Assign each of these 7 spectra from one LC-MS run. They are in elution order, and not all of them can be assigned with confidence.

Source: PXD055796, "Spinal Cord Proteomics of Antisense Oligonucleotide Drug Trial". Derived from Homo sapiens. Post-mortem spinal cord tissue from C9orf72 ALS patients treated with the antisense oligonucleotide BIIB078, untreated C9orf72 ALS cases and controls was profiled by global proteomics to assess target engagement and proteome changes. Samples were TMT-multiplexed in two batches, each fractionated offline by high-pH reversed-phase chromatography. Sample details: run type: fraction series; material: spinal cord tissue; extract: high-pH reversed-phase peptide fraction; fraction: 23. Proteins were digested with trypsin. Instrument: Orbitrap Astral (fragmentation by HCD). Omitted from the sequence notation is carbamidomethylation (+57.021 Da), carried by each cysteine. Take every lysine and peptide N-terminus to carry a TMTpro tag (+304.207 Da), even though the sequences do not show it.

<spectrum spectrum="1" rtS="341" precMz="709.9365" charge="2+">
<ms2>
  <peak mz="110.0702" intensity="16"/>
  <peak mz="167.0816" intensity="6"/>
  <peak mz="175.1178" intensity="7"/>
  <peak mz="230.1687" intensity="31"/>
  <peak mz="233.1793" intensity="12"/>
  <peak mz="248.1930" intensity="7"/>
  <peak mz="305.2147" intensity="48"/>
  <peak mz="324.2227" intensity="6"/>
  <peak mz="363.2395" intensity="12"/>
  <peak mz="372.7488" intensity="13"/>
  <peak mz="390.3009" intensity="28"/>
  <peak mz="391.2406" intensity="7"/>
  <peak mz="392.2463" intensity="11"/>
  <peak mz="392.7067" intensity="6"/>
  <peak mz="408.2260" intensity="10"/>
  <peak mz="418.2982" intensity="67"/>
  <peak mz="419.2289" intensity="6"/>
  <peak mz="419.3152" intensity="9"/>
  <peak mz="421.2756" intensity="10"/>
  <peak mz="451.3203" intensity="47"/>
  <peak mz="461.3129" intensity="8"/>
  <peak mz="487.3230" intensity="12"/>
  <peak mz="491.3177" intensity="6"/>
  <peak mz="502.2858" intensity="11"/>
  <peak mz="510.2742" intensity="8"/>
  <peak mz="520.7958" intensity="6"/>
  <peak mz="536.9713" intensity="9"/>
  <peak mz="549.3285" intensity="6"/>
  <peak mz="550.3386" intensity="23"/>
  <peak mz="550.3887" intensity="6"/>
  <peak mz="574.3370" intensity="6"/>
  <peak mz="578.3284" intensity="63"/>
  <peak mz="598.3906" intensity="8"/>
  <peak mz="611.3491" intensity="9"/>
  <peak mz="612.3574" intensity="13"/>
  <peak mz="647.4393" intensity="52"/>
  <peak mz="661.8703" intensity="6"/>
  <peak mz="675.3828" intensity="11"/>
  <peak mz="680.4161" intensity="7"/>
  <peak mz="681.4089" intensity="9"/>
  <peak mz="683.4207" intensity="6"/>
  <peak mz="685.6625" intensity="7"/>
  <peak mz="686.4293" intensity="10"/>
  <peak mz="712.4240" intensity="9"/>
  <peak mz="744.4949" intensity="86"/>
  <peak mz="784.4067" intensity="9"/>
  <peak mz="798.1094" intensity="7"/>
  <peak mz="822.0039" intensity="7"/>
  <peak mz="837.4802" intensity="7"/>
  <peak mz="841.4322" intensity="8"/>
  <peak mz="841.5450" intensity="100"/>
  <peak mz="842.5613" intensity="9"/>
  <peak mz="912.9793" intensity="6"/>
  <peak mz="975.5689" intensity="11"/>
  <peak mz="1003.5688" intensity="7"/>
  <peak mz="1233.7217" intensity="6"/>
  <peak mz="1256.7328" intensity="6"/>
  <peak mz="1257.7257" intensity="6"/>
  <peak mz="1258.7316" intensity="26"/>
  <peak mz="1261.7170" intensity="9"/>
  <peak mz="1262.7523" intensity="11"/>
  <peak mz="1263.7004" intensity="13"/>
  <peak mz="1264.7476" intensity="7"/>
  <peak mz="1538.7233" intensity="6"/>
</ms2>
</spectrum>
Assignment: LCPPPVK (99%)
Modifications: only the fixed ones
Precursor mass error: -2.0 ppm
Cleavages seen: 6 of 6
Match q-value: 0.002
Fragment assignments: 841.5450 y_5; 744.4949 y_4; 418.2982 b_1; 578.3284 b_2; 647.4393 y_3; 305.2147 intact tag; 451.3203 y_1; 390.3009 a_1; 550.3386 a_2; 372.7488 y_4(2+); 675.3828 b_3; 421.2756 y_5(2+); 550.3887 y_2

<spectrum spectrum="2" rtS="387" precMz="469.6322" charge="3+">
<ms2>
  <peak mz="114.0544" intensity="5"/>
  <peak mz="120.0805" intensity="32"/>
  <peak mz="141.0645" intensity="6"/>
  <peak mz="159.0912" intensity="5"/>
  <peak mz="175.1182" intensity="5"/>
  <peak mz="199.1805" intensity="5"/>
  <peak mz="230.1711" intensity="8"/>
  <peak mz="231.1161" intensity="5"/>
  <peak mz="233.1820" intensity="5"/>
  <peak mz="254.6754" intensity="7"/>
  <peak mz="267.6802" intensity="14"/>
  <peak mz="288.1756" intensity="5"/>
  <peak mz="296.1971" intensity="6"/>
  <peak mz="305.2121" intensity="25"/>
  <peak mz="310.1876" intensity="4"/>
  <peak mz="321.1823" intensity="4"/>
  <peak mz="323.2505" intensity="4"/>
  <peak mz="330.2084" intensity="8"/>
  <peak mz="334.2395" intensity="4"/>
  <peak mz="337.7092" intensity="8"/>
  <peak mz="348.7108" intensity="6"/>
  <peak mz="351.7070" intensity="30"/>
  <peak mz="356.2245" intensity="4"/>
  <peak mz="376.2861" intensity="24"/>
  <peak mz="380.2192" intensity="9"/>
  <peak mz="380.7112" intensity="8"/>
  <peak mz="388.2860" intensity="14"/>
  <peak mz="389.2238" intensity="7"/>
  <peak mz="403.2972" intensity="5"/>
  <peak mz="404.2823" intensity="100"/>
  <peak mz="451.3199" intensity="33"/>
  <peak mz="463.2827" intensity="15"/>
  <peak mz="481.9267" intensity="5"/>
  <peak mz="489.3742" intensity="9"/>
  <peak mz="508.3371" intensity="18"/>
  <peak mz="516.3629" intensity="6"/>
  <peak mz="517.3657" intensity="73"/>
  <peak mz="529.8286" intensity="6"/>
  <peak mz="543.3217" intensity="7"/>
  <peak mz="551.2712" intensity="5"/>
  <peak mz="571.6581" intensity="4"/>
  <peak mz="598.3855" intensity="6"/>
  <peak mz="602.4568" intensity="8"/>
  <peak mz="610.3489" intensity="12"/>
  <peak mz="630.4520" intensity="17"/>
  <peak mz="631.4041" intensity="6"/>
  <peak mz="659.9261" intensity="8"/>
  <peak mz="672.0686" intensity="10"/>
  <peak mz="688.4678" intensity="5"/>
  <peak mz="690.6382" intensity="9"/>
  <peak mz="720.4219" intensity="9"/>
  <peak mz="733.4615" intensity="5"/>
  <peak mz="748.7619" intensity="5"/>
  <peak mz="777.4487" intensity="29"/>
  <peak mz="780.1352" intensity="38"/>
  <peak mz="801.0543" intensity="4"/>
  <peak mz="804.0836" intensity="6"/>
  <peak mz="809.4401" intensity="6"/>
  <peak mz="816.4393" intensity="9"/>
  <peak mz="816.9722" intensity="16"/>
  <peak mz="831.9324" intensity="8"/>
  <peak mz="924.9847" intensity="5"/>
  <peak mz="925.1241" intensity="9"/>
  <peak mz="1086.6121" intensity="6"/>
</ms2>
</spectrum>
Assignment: VLLGET(-h2o)GK (65%); alternatively VLLGE(-h2o)TGK (20%)
Localization is not certain.
Fragment assignments under the best match: 404.2823 b_1; 517.3657 b_2; 451.3199 y_1; 351.7070 y_4-18(2+); 777.4487 y_5; 305.2121 intact tag; 376.2861 a_1; 508.3371 y_2; 630.4520 b_3; 380.2192 y_5-18(2+); 720.4219 y_4; 489.3742 a_2; 380.7112 y_5-17(2+); 602.4568 a_3; 389.2238 y_5(2+); 254.6754 y_2(2+); 141.0645 internal T(-h2o)G; 296.1971 y_3(2+)

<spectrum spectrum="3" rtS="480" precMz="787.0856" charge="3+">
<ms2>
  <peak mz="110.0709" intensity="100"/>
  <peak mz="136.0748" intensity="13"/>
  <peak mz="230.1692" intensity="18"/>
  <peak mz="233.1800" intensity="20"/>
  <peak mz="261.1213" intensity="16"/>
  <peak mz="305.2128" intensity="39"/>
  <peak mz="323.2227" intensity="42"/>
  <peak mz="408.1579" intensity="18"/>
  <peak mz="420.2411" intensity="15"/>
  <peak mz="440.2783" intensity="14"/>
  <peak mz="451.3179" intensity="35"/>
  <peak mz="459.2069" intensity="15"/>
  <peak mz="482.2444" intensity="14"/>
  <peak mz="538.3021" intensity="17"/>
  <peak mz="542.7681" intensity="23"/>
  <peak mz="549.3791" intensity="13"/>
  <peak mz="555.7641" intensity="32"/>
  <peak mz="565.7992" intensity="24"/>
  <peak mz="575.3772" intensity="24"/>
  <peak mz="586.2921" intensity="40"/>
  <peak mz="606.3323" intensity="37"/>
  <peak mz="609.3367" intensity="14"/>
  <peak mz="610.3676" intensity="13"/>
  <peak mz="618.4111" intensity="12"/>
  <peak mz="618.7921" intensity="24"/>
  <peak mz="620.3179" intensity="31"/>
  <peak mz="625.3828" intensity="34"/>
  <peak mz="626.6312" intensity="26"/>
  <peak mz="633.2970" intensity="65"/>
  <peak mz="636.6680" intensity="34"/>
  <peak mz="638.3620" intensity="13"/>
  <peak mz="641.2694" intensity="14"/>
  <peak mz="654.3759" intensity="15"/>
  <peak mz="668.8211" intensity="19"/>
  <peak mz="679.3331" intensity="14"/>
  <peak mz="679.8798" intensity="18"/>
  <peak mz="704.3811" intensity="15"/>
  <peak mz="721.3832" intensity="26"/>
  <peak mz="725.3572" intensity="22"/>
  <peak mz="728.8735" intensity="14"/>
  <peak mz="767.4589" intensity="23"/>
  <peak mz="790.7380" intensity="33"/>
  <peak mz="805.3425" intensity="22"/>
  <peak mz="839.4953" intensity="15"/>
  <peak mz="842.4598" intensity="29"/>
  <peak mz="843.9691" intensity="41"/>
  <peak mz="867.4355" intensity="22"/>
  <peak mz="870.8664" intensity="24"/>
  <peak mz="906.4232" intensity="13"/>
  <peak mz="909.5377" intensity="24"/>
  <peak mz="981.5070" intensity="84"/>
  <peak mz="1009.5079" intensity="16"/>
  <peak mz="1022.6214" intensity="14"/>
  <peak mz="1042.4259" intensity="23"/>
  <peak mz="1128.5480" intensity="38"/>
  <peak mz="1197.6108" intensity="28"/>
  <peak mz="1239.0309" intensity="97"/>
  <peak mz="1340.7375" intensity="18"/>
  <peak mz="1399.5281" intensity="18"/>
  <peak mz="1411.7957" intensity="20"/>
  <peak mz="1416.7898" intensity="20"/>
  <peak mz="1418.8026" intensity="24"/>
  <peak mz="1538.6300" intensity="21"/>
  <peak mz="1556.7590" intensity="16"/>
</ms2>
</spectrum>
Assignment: WETPYM(ox)HALAAAASSK with an M+1 precursor (98%)
Modifications: oxidation on M6
Cleavages seen: 9 of 15
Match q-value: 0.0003
Fragment assignments: 110.0709 Imm-H; 981.5070 b_5; 633.2970 b_7(2+); 305.2128 intact tag; 1128.5480 b_6; 451.3179 y_1; 625.3828 y_3; 721.3832 b_3; 909.5377 y_7; 767.4589 y_5; 867.4355 b_13(2+); 725.3572 b_9(2+); 668.8211 b_8(2+); 408.1579 internal PYM(ox); 1022.6214 y_8; 136.0748 Imm-Y

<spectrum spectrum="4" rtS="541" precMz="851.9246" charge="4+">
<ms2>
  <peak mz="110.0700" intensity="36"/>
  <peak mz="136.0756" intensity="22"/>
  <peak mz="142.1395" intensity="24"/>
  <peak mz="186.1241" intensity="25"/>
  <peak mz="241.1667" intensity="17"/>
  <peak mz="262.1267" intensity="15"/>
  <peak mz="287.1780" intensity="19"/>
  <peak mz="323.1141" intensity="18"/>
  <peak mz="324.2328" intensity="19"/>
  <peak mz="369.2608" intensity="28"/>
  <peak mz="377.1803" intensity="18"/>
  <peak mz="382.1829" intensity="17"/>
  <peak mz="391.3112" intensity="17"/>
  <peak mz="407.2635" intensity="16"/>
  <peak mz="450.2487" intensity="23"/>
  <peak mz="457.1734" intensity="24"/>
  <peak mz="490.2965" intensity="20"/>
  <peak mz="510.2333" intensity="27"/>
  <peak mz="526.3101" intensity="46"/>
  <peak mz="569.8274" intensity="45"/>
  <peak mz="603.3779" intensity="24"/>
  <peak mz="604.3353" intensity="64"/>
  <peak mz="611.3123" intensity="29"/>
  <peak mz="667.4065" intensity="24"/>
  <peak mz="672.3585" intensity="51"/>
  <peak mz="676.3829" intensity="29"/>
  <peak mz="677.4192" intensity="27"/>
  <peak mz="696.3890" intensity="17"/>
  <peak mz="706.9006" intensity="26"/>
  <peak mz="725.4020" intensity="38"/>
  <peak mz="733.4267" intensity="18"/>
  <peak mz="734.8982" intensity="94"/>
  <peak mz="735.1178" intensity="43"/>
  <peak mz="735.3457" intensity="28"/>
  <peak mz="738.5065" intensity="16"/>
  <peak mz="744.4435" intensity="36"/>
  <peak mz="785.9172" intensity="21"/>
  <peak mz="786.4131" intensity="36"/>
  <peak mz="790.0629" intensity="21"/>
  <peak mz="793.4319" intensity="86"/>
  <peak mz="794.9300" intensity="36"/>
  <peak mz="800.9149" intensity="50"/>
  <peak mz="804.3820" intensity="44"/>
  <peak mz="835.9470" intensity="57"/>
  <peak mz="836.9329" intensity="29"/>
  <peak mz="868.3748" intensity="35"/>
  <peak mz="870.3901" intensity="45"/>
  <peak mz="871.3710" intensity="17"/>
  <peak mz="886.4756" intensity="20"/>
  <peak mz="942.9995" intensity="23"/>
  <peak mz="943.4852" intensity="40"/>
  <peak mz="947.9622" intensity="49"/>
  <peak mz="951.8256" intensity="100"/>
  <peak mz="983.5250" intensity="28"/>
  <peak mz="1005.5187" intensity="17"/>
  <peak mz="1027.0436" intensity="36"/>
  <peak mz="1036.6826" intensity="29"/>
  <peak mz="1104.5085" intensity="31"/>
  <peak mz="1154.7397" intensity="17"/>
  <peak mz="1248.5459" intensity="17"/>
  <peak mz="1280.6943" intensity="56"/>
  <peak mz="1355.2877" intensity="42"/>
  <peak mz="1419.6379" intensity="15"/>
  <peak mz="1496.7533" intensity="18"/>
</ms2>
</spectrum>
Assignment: KPGCSSWGMAVNVYSTSITQETM(ox)SR with an M+3 precursor (85%)
Modifications: oxidation on M23
Cleavages seen: 8 of 24
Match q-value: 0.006
Fragment assignments: 734.8982 b_8(2+); 604.3353 b_6-18(2+); 835.9470 b_10(2+); 526.3101 b_4(2+); 569.8274 b_5(2+); 804.3820 y_7-64; 868.3748 y_7; 369.2608 b_1(2+); 983.5250 b_13-17(2+); 510.2333 y_4; 136.0756 Imm-Y; 377.1803 internal NVY; 1419.6379 y_12

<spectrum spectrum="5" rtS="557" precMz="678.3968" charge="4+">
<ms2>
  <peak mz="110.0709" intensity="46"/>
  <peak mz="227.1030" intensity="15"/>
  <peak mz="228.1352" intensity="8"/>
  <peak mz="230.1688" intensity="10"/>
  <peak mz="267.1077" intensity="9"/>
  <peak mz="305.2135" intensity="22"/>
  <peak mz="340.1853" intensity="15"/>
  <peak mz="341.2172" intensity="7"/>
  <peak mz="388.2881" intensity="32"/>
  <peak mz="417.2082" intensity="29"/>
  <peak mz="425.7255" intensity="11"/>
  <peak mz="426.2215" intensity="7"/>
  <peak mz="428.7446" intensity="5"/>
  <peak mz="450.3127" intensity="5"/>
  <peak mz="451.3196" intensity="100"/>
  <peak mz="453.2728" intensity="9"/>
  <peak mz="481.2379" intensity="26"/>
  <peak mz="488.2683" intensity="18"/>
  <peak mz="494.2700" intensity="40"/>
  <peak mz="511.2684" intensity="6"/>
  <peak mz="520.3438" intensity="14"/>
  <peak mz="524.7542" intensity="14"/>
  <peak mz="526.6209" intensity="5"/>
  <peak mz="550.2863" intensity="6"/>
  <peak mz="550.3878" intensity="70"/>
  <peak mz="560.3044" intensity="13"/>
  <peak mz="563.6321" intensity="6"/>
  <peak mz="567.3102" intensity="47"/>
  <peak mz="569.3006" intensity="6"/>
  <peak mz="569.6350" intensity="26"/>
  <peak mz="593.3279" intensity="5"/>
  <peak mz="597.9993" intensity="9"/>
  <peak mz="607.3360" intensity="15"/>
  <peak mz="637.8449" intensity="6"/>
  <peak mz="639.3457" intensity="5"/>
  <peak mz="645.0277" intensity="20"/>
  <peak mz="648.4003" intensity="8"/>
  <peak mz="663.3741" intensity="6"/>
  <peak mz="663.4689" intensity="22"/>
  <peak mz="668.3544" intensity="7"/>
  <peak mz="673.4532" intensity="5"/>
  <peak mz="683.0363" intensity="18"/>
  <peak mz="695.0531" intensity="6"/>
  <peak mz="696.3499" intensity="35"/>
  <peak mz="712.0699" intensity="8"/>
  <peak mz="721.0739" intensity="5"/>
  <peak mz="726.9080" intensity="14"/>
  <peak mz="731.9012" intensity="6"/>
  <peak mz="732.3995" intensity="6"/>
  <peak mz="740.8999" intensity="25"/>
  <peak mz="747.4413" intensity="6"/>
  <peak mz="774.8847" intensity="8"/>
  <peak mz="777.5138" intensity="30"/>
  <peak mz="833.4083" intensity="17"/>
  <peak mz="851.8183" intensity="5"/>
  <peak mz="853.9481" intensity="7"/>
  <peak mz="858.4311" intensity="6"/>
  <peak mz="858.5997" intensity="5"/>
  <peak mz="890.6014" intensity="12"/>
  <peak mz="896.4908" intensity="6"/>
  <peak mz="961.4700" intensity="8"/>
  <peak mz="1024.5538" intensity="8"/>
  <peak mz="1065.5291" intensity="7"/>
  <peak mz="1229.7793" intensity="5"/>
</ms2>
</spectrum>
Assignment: FDEHQSKPEILNLVK with an M+1 precursor (99%)
Modifications: only the fixed ones
Cleavages seen: 13 of 14
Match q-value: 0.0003
Fragment assignments: 451.3196 y_1; 550.3878 y_2; 567.3102 b_2; 110.0709 Imm-H; 494.2700 b_7(3+); 696.3499 b_3; 777.5138 y_4; 417.2082 b_4(2+); 569.6350 b_9(3+); 481.2379 b_5(2+); 740.8999 b_7(2+); 305.2135 intact tag; 663.4689 y_3; 645.0277 b_11(3+); 683.0363 b_12(3+); 833.4083 b_4; 607.3360 b_10(3+); 340.1853 internal PEI; 227.1030 internal PE; 524.7542 b_6(2+); 520.3438 internal SK; 890.6014 y_5; 267.1077 internal EH; 453.2728 internal PEIL; 648.4003 internal QSK; 228.1352 internal LN; 961.4700 b_5; 341.2172 internal ILN; 853.9481 b_9(2+); 668.3544 a_3; 732.3995 b_7-17(2+); 731.9012 b_7-18(2+); 1229.7793 y_8; 526.6209 b_8(3+)

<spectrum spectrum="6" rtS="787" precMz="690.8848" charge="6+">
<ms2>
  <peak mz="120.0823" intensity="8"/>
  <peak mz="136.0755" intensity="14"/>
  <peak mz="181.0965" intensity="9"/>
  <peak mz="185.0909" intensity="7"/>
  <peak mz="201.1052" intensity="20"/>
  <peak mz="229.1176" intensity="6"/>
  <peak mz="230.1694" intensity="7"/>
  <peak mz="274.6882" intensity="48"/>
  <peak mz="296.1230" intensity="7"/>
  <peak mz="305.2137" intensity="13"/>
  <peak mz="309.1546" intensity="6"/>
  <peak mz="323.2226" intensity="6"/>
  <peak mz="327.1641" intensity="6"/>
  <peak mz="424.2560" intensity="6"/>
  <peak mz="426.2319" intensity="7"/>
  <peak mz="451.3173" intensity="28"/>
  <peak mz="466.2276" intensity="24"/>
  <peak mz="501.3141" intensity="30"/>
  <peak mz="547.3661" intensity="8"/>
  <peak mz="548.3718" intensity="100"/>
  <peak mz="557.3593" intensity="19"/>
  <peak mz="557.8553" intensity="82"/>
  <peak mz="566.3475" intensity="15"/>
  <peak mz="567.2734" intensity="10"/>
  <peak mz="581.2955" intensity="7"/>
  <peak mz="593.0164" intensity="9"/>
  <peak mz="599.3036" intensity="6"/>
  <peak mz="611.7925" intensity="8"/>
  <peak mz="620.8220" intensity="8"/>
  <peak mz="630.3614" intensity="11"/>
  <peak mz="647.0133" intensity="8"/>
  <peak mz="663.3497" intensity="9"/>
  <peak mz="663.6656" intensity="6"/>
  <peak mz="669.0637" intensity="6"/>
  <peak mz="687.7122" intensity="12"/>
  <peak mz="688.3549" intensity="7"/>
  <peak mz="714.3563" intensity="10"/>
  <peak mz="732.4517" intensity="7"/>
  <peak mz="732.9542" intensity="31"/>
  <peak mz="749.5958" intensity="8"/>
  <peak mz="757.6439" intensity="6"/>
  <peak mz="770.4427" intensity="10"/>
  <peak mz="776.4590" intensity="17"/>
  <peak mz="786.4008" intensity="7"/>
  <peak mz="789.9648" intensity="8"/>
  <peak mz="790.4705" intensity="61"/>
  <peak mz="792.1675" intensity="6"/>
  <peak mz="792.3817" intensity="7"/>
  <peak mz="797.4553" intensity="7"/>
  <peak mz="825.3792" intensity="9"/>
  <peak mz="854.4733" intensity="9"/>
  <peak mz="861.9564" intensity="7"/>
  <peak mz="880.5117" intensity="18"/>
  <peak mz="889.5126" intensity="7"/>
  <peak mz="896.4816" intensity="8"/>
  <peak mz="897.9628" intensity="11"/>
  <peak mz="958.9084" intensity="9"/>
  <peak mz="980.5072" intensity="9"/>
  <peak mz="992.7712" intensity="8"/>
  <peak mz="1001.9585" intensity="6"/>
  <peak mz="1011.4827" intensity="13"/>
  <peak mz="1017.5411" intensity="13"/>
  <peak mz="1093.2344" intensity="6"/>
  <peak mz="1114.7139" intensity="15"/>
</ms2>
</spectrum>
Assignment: KYTLPPGVDPTQVSSSLSPEGTLTVEAPMPK with an M+1 precursor (90%)
Modifications: only the fixed ones
Cleavages seen: 9 of 30
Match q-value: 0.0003
Fragment assignments: 548.3718 y_2; 557.8553 b_4(2+); 790.4705 b_9(2+); 274.6882 y_2(2+); 732.9542 b_8(2+); 501.3141 b_3(2+); 451.3173 y_1; 466.2276 internal PPGVD; 880.5117 b_11-18(2+); 776.4590 y_4; 1114.7139 b_4; 136.0755 Imm-Y; 305.2137 intact tag; 687.7122 parent-18(6+); 567.2734 internal PGVDPT; 185.0909 internal SP; 889.5126 b_11(2+); 426.2319 internal PTQV; 424.2560 y_5(2+); 229.1176 internal VE; 327.1641 internal PTQ; 599.3036 internal PEGTLT; 309.1546 internal PTQ-18

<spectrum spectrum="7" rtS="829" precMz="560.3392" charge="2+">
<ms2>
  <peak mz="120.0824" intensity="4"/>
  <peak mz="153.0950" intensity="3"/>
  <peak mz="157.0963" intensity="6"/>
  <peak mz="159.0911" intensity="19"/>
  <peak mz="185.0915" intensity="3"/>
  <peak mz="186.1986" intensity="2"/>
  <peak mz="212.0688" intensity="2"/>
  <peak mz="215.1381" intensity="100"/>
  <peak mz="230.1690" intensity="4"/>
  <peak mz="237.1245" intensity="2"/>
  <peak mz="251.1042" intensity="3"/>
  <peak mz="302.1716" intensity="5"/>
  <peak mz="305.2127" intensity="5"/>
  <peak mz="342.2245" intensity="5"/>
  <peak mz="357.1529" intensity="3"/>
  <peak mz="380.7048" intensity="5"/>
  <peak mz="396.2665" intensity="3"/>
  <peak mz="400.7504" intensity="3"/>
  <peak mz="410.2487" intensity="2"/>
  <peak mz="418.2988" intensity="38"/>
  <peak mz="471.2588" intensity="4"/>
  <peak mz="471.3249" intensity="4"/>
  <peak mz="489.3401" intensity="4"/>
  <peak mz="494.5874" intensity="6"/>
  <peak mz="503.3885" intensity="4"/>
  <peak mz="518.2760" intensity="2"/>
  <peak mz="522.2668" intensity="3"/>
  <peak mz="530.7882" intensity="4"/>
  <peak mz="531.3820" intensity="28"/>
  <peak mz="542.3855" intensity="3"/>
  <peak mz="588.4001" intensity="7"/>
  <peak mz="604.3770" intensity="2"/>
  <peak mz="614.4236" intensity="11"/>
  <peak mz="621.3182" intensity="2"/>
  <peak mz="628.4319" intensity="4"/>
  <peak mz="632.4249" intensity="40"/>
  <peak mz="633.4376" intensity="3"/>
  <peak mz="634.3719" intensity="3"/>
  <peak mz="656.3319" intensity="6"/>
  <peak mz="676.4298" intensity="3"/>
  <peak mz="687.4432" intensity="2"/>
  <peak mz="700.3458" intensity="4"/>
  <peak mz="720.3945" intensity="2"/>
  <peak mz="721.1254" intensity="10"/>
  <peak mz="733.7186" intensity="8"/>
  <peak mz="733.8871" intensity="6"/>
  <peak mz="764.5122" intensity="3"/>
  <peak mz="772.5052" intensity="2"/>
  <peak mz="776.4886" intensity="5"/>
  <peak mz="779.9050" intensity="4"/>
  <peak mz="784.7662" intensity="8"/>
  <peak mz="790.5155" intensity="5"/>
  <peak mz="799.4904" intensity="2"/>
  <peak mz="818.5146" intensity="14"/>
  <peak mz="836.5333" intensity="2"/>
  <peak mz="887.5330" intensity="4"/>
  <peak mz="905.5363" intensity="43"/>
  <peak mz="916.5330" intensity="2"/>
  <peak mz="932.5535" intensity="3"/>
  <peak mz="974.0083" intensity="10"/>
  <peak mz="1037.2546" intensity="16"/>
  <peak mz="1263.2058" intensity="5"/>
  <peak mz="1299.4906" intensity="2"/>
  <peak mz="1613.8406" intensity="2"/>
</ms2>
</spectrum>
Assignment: LITWSPV (90%)
Modifications: only the fixed ones
Precursor mass error: -2.0 ppm
Cleavages seen: 5 of 6
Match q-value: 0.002
Fragment assignments: 215.1381 y_2; 905.5363 b_5; 632.4249 b_3; 418.2988 b_1; 531.3820 b_2; 159.0911 Imm-W; 818.5146 b_4; 614.4236 b_3-18; 157.0963 internal SP-28; 302.1716 y_3; 790.5155 a_4; 305.2127 intact tag; 887.5330 b_5-18; 503.3885 a_2; 185.0915 internal SP